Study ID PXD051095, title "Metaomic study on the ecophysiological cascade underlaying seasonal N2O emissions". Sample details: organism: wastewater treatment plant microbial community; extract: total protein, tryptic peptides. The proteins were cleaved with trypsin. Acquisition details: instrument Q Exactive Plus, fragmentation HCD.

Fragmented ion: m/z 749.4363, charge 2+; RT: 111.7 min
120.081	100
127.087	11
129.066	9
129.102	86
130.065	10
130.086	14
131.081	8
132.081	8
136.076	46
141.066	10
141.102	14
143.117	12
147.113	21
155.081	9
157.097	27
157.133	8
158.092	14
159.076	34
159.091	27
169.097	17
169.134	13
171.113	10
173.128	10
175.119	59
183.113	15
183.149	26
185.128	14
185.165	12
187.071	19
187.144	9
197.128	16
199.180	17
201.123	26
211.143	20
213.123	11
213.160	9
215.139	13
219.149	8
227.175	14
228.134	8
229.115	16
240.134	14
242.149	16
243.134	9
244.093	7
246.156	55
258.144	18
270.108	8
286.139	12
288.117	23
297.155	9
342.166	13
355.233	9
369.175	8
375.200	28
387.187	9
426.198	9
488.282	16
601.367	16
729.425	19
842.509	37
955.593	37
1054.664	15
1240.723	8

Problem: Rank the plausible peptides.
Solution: GVTGEVLLQLLEAR
Estimated confidence: very high

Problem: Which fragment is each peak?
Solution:
129.102  a2
157.097  b2
158.092  y1-17
175.119  y1
240.134  b3-18
246.156  y2
258.144  b3
270.108  internal TGE-18
286.139  internal GEV
288.117  internal TGE
297.155  b4-18
355.233  internal LLQ
375.200  y3
387.187  internal VTGE
426.198  b5-18
488.282  y4
601.367  y5
729.425  y6
842.509  y7
955.593  y8
1054.664  y9
1240.723  y11

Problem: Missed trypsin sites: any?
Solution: There are none.

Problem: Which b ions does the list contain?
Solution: b2 and b3.